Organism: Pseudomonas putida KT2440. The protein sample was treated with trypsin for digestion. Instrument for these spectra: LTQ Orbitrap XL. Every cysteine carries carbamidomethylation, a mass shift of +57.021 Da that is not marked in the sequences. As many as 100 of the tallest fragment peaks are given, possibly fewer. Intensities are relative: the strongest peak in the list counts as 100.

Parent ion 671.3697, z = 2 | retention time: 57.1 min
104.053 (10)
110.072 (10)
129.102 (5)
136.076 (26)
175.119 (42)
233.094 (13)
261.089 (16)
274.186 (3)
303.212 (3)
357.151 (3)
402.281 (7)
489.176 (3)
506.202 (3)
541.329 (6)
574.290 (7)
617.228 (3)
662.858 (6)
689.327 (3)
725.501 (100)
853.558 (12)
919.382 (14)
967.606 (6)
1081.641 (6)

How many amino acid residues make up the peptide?
11 residues in total.

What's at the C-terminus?
R, arginine.

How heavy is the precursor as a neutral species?
It is 1340.725 Da, since (m/z − 1.00728) × 2 gives that value.

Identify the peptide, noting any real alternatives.
MENNQPIIVKR
Confidence: 0.99
Alternative assignments: none

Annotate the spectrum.
imm(M): 104.05
y1: 175.12
a2: 233.09
b2: 261.09
y2: 303.21
int. NNQ: 357.15
y3: 402.28
b4: 489.18
y9++: 541.33
b5: 617.23
parent-NH3++: 662.86
y6: 725.50
y7: 853.56
y8: 967.61
y9: 1081.64

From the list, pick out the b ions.
b2, b4 and b5.